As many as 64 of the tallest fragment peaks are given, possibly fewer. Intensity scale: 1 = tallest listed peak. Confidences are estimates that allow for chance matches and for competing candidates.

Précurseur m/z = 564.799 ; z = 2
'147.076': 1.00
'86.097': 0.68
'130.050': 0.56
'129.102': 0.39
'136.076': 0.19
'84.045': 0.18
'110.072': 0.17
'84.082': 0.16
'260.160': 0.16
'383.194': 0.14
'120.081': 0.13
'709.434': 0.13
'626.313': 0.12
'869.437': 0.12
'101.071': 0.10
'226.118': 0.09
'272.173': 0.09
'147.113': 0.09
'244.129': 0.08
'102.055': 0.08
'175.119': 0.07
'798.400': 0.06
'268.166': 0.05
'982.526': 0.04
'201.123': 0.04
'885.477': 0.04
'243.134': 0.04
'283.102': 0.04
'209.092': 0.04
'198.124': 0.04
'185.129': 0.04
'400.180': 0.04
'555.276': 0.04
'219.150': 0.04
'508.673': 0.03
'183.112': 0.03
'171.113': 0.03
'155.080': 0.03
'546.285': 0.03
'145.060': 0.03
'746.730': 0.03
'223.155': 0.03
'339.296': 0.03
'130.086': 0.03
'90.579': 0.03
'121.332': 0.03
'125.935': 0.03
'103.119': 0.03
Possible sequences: {"DKPGLDTAALQ": 0.98}
Molecular formula: C48H81N13O18 | Calculated mass: 1127.5823 Da | Explained intensity: 66% | Bonds covered: 5 of 10 | Protein's organism: Diaphorina citri | Stretches of unproven order: D1-K2, P3-D6, T7-A8
Assignments: imm Q-NH3 (84.05), imm K-NH3 (84.08), imm L/I (86.10), imm Q (101.07), y(1)-NH3 (130.05), y(1) (147.08), internal-PG (155.08), internal-GL (171.11), internal-AL (185.13), b(2)-H2O (226.12), y(2)-NH3 (243.13), b(2) (244.13), y(2) (260.16), internal-PGL (268.17), internal-PGLD (383.19), internal-PGLDTA (555.28), b(6) (626.31), b(8) (798.40), b(9) (869.44), y(9) (885.48), b(10) (982.53)

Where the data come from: The sample material stems from Diaphorina citri. Digestion: trypsin. MS/MS acquired on Q Exactive.